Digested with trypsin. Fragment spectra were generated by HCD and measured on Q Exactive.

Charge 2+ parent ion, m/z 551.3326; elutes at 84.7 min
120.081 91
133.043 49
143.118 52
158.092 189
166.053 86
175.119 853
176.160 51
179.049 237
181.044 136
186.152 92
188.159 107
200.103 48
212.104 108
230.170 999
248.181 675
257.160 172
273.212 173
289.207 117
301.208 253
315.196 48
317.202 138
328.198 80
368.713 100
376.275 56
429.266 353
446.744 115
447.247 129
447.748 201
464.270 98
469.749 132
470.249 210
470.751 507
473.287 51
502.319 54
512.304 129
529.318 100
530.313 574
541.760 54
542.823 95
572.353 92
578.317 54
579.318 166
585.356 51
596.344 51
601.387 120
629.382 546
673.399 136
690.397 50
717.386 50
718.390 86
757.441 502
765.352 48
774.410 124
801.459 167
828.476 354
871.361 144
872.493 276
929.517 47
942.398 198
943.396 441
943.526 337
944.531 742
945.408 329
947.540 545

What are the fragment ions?
y1 +R (175.119); y4 +QAV (473.287); y5 +V (572.353); y6 +T (673.399); y7 +Q (801.459); b1 +(+229.16)-A (301.208); b2 +Q (429.266); b3 +T (530.313); b4 +V (629.382); b5 +Q (757.441); b6 +A (828.476); y1-NH3 (158.092); y2-NH3 (257.160); y3-NH3 (328.198); b3-H2O (512.304); a1 (273.212); a3 (502.319); a4 (601.387); p-NH3^2 (542.823); cleaved tag (230.170)

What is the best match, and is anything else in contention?
(+229.16)-AQTVQAVR
How sure: 99%

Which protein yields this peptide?
PHD and RING finger domain-containing protein 1 (PHRF1, Q9P1Y6), residues 870 to 877.